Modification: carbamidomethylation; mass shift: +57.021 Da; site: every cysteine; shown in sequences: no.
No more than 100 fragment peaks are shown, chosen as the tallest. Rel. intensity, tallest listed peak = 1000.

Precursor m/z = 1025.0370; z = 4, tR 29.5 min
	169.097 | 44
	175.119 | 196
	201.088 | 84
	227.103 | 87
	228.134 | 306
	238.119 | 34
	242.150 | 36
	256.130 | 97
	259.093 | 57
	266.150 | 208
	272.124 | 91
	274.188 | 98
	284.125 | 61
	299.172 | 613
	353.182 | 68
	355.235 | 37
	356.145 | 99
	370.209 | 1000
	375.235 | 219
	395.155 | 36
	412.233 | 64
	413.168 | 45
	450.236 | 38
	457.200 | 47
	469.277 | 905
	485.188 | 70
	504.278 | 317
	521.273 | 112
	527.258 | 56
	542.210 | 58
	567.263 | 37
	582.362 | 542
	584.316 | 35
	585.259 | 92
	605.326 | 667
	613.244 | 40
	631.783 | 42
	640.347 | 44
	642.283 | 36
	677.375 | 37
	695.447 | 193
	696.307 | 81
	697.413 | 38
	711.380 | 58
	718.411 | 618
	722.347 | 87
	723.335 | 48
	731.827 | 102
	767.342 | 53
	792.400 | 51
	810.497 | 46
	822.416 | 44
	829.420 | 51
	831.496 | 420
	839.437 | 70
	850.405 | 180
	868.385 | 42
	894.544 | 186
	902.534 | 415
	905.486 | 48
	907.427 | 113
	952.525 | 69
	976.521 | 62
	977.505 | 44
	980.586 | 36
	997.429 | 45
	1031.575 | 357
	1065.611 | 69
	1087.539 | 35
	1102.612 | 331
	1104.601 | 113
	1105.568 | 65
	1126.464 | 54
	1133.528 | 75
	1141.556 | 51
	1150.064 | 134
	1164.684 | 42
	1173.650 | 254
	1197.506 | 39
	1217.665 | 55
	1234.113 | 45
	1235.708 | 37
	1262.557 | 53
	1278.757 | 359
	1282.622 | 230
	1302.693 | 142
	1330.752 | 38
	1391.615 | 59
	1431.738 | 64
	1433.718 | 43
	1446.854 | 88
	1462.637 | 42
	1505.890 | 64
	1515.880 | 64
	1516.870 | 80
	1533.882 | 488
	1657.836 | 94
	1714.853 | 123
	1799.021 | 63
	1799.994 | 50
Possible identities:
* [+43.0058]-ALAAVLLQALDRPASPPAPSGSQQGPEEEAAEALLTETVR (high, 85%)
* something else (very low, 15%)
Modified residues: carbamylation on the N-terminus; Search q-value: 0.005; Organism: Homo sapiens; Measured neutral mass: 4096.119 Da
What each peak is: 169.097: internal PA, 175.119: y1, 201.088: internal EA, 227.103: internal PE, 228.134: b2, 238.119: internal PAS-H2O, 242.150: internal LQ, 256.130: internal PAS, 259.093: internal EE, 266.150: internal PPA, 272.124: internal EAA, 274.188: y2, 284.125: internal GPE, 299.172: b3, 353.182: internal PASP, 355.235: internal LLQ, 356.145: internal PEE, 370.209: b4, 375.235: y3, 412.233: internal RPAS, 413.168: internal GPEE, 450.236: internal PASPP, 469.277: b5, 485.188: internal PEEE, 504.278: y4, 521.273: internal PASPPA, 582.362: b6, 605.326: y5, 695.447: b7, 718.411: y6, 829.420: y15²⁺, 831.496: y7, 894.544: b9, 902.534: y8, 1031.575: y9, 1102.612: y10, 1141.556: y22-NH3²⁺, 1150.064: y22²⁺, 1173.650: y11, 1234.113: y24²⁺, 1278.757: b12, 1282.622: y25²⁺, 1302.693: y12, 1431.738: y13, 1446.854: b14, 1505.890: a15, 1515.880: b15-H2O, 1533.882: b15, 1657.836: y15, 1714.853: y16, 1799.021: b18

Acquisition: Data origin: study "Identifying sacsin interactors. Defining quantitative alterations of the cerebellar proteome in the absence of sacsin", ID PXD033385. The study covers Homo sapiens and Mus musculus. Sample details: strain: SH-SY5Y; material: SH-SY5Y cells differentiated into neurons; genotype: SACS knockout; treatment: anti-sacsin immunoprecipitation; extract: sacsin immunoprecipitation eluate; method: Q Exactive HF. Proteolytic enzyme: trypsin. Tandem mass spectra were obtained by HCD.